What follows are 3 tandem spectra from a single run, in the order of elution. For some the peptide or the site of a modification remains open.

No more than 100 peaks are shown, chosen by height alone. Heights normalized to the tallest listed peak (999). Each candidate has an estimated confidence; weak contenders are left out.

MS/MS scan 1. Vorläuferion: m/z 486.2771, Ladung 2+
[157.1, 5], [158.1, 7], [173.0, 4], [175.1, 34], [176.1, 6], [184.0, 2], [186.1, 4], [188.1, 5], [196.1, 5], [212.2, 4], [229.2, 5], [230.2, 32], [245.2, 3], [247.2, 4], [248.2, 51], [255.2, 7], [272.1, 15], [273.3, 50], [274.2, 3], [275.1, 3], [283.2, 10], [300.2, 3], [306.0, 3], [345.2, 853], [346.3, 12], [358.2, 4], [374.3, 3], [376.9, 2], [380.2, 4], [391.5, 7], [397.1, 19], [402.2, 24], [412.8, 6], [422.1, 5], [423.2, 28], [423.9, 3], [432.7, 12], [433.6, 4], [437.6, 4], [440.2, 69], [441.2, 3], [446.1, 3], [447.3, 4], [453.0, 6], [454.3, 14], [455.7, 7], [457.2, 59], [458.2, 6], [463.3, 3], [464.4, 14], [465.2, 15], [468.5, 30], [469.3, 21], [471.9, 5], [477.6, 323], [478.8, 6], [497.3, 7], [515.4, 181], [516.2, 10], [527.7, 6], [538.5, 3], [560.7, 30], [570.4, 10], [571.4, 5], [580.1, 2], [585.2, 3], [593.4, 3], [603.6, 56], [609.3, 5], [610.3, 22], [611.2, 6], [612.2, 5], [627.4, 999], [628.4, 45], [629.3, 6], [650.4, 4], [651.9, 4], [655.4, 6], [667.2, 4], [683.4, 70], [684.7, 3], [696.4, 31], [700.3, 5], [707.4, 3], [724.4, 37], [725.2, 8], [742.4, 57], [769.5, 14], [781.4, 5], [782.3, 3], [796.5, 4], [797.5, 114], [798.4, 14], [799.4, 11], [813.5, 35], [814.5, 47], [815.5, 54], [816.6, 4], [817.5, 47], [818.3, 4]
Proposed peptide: (tmt)-DGLQGPR
Certainty: likely, 65%
Next best: none in contention
Precursor neutral mass: 970.540 Da
Fragment annotation: 175.1 is y1; 345.2 is b1; 402.2 is b2; 440.2 is y4-NH3; 441.2 is y4-NH3 isotope; 457.2 is y4; 458.2 is y4 isotope; 477.6 is precursor-H2O^2+; 515.4 is b3; 516.2 is b3 isotope; 610.3 is y6-NH3; 611.2 is y6-NH3 isotope; 627.4 is y6; 628.4 is y6 isotope; 683.4 is b5-NH3; 797.5 is b6; 798.4 is b6 isotope

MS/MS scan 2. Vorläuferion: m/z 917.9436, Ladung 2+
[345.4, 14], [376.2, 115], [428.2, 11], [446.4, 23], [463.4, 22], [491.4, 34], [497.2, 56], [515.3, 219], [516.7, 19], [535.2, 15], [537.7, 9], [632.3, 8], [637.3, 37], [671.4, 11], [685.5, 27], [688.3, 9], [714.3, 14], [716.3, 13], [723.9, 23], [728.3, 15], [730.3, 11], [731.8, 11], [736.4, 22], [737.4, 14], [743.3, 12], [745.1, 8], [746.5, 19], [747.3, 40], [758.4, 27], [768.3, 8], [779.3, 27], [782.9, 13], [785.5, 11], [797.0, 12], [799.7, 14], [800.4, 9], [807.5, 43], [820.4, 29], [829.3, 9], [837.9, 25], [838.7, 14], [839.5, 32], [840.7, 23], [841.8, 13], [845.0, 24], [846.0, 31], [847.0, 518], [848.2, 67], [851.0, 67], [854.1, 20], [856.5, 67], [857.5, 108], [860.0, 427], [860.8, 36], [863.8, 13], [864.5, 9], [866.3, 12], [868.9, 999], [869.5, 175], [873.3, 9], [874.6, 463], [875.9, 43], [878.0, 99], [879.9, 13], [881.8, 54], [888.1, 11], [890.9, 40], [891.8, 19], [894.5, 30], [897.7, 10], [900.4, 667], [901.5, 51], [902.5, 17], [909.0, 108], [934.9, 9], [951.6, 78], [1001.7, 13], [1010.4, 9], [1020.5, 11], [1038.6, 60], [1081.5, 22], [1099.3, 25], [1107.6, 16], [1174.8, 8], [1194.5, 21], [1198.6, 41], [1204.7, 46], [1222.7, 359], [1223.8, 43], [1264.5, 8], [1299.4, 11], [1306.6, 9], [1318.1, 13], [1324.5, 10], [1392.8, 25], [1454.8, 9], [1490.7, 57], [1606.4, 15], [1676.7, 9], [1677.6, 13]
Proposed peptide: (tmt)-DTS(ph)PSSGSAVSSSK(tmt)
Certainty: very likely, 95%
Next best: none in contention
Precursor mass error: -2.0 ppm | Intensity explained: 39% | Protein: Periphilin-1 (PPHLN1, Q8NEY8) | Precursor neutral mass: 1833.873 Da | Residues the ladder does not order: T2-S3, P4-S5
Fragment annotation: 376.2 is y1; 463.4 is y2; 515.3 is b3-H3PO4; 637.3 is y4; 736.4 is y5; 779.3 is b5-H2O; 807.5 is y6; 856.5 is a6; 868.9 is precursor-H3PO4^2+; 894.5 is y7; 909.0 is precursor-H2O^2+; 951.6 is y8; 1038.6 is y9; 1081.5 is b9-H2O; 1099.3 is b9; 1198.6 is b10; 1204.7 is y11-H2O; 1222.7 is y11; 1223.8 is y11 isotope; 1392.8 is y13-H3PO4; 1490.7 is y13

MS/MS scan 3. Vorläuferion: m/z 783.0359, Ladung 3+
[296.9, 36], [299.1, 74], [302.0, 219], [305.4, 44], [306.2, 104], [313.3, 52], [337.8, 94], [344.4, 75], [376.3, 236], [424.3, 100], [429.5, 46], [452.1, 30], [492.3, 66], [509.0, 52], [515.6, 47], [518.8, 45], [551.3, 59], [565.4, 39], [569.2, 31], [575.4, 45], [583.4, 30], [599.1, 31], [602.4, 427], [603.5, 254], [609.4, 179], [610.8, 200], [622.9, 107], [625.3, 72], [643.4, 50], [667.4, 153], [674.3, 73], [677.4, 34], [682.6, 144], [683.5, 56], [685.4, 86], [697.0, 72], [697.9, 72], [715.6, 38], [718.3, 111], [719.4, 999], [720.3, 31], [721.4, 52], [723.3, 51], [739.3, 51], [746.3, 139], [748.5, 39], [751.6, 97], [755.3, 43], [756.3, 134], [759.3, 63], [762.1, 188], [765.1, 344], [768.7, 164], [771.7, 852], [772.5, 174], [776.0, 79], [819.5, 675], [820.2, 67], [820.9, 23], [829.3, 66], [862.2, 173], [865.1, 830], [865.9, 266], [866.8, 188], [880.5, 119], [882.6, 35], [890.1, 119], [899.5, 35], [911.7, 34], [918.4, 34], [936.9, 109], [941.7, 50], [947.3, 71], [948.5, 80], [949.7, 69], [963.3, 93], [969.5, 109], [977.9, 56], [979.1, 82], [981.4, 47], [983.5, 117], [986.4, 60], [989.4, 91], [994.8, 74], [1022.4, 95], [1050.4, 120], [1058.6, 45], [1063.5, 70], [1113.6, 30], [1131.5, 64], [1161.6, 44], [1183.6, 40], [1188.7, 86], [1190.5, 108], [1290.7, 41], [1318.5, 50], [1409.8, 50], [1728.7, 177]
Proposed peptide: none found
Precursor neutral mass: 2346.086 Da

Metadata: The biological source of the sample is Homo sapiens. Sample details: fraction: 5. Proteolytic enzyme: trypsin. Spectra from Orbitrap Fusion Lumos, fragmentation method CID. Fragments were measured at unit resolution, so match them within 0.5 m/z.